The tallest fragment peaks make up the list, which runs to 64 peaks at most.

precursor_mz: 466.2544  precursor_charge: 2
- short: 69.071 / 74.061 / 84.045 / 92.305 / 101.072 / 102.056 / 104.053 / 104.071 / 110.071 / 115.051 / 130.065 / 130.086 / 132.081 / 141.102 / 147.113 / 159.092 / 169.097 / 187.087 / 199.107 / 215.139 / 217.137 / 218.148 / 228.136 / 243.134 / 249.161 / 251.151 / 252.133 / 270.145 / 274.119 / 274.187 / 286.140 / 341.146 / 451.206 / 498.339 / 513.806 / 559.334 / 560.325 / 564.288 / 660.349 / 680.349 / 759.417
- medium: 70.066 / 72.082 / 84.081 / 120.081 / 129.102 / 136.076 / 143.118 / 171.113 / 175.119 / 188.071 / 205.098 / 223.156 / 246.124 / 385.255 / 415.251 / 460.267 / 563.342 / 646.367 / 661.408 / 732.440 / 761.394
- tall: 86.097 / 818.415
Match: IGDSVWVR (0.99)
Modified residues: none
Mass error: +2.1 ppm
Backbone bonds with an ion: 7 of 7
Measured neutral mass: 930.494 Da
Residues the ladder does not order: none
Fragment ions: 72.082 immonium V, 86.097 immonium L/I, 143.118 a2, 159.092 immonium W, 171.113 b2, 175.119 y1, 274.187 y2, 286.140 b3, 460.267 y3, 559.334 y4, 646.367 y5, 761.394 y6, 818.415 y7

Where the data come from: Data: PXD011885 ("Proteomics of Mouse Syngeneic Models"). Sample: Mus musculus. Recorded for this sample: strain: MC38; tumor type: colorectal cancer; extract: membrane-enriched fraction. The protein sample was treated with trypsin for digestion. Tandem mass spectra were obtained on Q Exactive by means of HCD fragmentation.